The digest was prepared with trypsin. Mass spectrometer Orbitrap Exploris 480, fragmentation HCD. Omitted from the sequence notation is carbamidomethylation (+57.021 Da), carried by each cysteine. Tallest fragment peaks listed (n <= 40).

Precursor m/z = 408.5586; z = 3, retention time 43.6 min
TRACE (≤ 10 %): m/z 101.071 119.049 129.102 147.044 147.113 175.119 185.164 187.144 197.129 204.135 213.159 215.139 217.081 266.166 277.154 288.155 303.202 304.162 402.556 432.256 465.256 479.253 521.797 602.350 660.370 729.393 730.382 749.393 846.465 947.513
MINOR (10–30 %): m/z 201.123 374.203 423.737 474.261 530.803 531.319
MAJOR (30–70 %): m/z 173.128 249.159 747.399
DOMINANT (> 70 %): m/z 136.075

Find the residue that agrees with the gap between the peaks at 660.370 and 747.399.
Subtraction gives 87.029, which matches the residue mass of serine (S) (87.032).

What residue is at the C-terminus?
Arginine (R)

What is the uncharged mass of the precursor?
1222.654 Da, which is the difference m/z − 1.00728 multiplied by 3.

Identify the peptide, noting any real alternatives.
YLTVSEVKER, high, 99%

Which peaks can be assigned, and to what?
175.12 -> y1; 304.16 -> y2; 432.26 -> y3; 531.32 -> y4; 266.17 -> y4²⁺; 660.37 -> y5; 747.40 -> y6; 374.20 -> y6²⁺; 846.47 -> y7; 423.74 -> y7²⁺; 947.51 -> y8; 474.26 -> y8²⁺; 530.80 -> y9²⁺; 277.15 -> b2; 729.39 -> y6-H2O; 465.26 -> y8-H2O²⁺; 521.80 -> y9-H2O²⁺; 249.16 -> a2; 402.56 -> precursor-H2O³⁺; 173.13 -> int(TV-CO); 187.14 -> int(LT-CO); 197.13 -> int(LT-H2O); 201.12 -> int(TV); 215.14 -> int(LT); 217.08 -> int(SE); 288.16 -> int(TVS); 136.08 -> immonium Y

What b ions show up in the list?
b2.

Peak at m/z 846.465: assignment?
m/z 846.465 is y7: the last 7 residues (VSEVKER), charge 1+.

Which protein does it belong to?
Dipeptidyl-peptidase (BT_0237, Q8AB73, Bacteroides thetaiotaomicron), residues 259 to 268; it is shared, with other genes numbering 18.

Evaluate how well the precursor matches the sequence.
A theoretical m/z of 408.5592 puts the error at -1.5 ppm.